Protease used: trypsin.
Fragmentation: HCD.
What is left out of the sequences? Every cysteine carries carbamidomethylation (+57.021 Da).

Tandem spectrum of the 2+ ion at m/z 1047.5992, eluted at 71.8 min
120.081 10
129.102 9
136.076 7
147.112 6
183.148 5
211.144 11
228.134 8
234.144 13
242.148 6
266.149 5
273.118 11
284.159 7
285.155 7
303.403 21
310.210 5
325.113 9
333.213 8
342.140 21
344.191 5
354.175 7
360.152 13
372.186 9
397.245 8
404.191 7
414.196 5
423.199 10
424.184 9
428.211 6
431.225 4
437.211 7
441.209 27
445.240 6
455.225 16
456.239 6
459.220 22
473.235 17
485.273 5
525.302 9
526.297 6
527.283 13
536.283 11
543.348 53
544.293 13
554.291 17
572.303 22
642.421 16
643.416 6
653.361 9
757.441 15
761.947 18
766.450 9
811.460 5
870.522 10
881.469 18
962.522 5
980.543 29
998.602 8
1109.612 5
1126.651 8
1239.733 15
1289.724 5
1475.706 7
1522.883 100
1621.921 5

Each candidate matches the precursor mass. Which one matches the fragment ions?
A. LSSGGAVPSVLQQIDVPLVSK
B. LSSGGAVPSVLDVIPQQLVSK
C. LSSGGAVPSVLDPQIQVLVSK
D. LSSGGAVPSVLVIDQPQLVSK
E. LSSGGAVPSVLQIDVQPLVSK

The answer is A. The b and y ion matches total 15 for A, 10 for B, 10 for C, 10 for D and 12 for E.

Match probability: 0.99
Fragment annotation:
- y_1 +K, 147.112
- y_2 +S, 234.144
- y_3 +V, 333.213
- y_5 +PL, 543.348
- y_6 +V, 642.421
- y_7 +D, 757.441
- y_8 +I, 870.522
- y_9 +Q, 998.602
- y_10 +Q, 1126.651
- y_11 +L, 1239.733
- y_14 +PSV, 1522.883
- y_14++, 761.947
- y_15 +V, 1621.921
- b_6, 473.235
- b_7 +V, 572.303
- y_1-H2O, 129.102
- y_10-NH3, 1109.612
- b_6-H2O, 455.225
- b_7-H2O, 554.291
- a_6, 445.240
- internal-PL-CO, 183.148
- internal-PL, 211.144
- internal-GAV, 228.134
- internal-LQ, 242.148
- internal-VPS-H2O, 266.149
- internal-SGGA, 273.118
- internal-VPS, 284.159
- internal-GGAV, 285.155
- internal-VPL, 310.210
- internal-PSVL, 397.245
- internal-PSVLQ, 525.302
- internal-PSVLQQ, 653.361